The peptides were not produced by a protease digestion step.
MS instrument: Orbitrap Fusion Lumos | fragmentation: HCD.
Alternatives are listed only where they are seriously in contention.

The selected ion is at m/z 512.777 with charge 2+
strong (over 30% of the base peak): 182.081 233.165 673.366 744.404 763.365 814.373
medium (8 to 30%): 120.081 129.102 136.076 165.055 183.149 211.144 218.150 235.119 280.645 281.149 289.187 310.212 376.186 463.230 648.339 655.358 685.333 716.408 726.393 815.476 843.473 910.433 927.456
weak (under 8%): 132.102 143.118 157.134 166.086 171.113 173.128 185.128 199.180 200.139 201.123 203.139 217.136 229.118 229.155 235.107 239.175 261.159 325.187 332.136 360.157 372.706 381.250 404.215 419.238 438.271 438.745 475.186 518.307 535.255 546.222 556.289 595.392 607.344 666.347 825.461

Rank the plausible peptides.
HPDLPLAVY
Posterior probability: 99%

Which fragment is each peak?
136.076: imm(Y), 143.118: internal AV-CO, 157.134: internal LA-CO, 171.113: internal AV, 182.081: y(1), 183.149: internal LP-CO, 185.128: internal LA, 201.123: internal DL-CO, 211.144: internal LP, 229.118: internal DL, 235.119: b(2), 280.645: b(5)++, 281.149: y(2), 332.136: b(3)-H2O, 372.706: b(7)++, 381.250: internal PLAV, 463.230: b(4), 607.344: internal PDLPLA, 655.358: b(6)-H2O, 673.366: b(6), 716.408: a(7), 726.393: b(7)-H2O, 744.404: b(7), 815.476: a(8), 825.461: b(8)-H2O, 843.473: b(8)

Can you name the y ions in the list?
y1 and y2.

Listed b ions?
b2, b4, b5, b6, b7 and b8.

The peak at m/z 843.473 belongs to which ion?
At m/z 843.473 the ion is b(8), which denotes the first 8 residues (HPDLPLAV), charge 1+.

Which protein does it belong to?
Delta-aminolevulinic acid dehydratase (ALAD, P13716), residues 268 to 276.